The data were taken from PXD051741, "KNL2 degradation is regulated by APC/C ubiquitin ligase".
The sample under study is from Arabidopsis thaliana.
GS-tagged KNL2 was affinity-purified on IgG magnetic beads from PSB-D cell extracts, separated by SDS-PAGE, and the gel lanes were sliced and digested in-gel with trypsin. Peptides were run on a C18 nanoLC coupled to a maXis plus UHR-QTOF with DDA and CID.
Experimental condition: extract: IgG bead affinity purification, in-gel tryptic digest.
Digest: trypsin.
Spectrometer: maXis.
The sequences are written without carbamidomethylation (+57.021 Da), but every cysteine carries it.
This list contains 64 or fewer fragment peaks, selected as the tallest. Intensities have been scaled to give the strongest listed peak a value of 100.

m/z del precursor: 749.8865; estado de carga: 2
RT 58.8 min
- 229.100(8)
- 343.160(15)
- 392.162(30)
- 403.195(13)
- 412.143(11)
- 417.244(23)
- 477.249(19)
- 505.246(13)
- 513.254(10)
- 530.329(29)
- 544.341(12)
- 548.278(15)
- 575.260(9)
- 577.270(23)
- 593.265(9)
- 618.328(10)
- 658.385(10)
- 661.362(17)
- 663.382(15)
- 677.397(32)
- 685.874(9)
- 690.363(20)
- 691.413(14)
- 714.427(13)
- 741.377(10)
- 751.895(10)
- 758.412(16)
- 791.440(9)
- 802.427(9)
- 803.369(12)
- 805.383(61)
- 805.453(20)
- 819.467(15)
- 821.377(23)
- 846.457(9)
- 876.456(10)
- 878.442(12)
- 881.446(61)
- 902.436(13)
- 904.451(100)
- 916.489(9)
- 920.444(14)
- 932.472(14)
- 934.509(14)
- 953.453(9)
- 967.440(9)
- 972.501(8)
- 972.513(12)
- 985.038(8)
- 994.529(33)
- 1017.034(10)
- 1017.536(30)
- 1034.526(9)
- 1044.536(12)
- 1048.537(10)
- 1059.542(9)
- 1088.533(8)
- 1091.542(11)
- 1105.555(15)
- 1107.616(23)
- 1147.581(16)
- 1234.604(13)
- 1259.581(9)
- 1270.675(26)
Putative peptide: PMYLLGYLASQSR
Assignment confidence: 0.99
Competing matches: none in contention
Modifications: none
Calculated mass: 1497.7650 Da
Bonds covered: 6 of 12
Fragment matches:
- 229.100: b2
- 392.162: b3
- 477.249: a4
- 505.246: b4
- 548.278: y5
- 618.328: b5
- 661.362: y6
- 741.377: prec-NH3²⁺
- 881.446: y8
- 994.529: y9
- 1107.616: y10
- 1270.675: y11